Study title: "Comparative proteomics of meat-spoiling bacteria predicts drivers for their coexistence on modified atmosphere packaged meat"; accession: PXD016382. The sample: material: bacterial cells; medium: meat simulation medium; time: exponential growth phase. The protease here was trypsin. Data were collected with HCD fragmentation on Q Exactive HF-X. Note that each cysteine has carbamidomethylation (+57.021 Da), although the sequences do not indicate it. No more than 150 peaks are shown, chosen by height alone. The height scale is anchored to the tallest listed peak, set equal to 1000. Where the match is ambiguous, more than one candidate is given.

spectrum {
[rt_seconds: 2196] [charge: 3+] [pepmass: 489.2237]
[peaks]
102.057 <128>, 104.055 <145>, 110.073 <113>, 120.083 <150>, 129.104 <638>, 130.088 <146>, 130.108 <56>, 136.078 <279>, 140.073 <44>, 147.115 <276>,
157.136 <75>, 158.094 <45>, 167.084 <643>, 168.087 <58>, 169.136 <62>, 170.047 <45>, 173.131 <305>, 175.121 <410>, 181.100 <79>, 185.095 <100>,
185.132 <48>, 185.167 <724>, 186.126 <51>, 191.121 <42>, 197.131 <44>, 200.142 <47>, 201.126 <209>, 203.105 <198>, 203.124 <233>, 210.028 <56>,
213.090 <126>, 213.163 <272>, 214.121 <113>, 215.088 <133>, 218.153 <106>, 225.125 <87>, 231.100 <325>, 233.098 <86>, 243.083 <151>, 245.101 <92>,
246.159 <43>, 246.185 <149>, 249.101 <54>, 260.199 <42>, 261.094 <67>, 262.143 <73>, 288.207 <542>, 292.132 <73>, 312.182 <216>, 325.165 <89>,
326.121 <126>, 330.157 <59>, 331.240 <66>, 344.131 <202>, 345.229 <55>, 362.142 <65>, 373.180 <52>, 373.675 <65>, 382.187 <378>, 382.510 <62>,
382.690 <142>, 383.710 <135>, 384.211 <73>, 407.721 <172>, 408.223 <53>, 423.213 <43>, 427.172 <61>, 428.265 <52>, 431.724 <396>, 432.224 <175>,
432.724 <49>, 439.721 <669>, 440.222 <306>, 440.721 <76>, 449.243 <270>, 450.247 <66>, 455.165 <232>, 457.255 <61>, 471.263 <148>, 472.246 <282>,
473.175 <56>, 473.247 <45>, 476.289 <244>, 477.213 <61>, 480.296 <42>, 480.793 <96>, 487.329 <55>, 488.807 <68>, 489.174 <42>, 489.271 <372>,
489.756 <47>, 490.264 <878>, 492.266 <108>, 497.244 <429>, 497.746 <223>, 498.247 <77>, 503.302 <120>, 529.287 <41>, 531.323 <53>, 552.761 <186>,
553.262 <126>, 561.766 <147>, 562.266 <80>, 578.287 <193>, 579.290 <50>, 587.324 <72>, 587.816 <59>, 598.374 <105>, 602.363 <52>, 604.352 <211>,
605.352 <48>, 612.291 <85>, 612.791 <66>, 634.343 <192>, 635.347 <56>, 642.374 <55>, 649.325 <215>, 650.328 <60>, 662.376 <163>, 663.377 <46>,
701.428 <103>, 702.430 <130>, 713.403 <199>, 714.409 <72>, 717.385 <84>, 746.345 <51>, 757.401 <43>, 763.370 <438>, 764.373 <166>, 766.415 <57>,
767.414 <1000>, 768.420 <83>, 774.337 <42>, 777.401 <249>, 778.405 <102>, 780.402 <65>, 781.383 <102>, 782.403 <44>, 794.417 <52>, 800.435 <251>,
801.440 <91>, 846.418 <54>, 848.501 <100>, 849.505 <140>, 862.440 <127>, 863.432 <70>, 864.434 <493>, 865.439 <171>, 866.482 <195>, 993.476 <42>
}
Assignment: [-17.0265]-QMTEMVNAEHHR [99%]
Modified residues: cyclisation to pyroglutamate on the N-terminus
Chemical formula: C59H92N20O20S2
Calculated mass: 1464.6238 Da
Mass error: +17.3 ppm
Share of listed intensity explained: 29%
Backbone bonds with an ion: 10 of 11
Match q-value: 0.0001
Source protein: DAK2 domain-containing protein (RAK27_17205, A0AAW9K3M9)
Location: 219-230
Organism: Carnobacterium maltaromaticum
Residues the ladder does not order: Q1-M2
Fragment annotation: y1 (175.121); y2 (312.182); y3 (449.243); y3++ (225.125); y4 (578.287); y5 (649.325); y5++ (325.165); y6 (763.370); y6++ (382.187); y7 (862.440); y7++ (431.724); y8 (993.476); y8++ (497.244); y9++ (561.766); y10++ (612.291); b2 (243.083); b3 (344.131); b4 (473.175); y1-NH3 (158.094); y6-NH3 (746.345); y6-H2O++ (373.180); y6-NH3++ (373.675); y7-NH3++ (423.213); y9-H2O++ (552.761); b3-H2O (326.121); b4-H2O (455.165); a2 (215.088); int. MTE (362.142); imm E (102.057); imm M (104.055); imm H (110.073); y6++ 13C (382.690); y7++ 13C (432.224); y7++ 13C2 (432.724); y3 13C (450.247); y8++ 13C (497.746); y8++ 13C2 (498.247); y9-H2O++ 13C (553.262); y9++ 13C (562.266); y4 13C (579.290); y10++ 13C (612.791); y5 13C (650.328); y6 13C (764.373)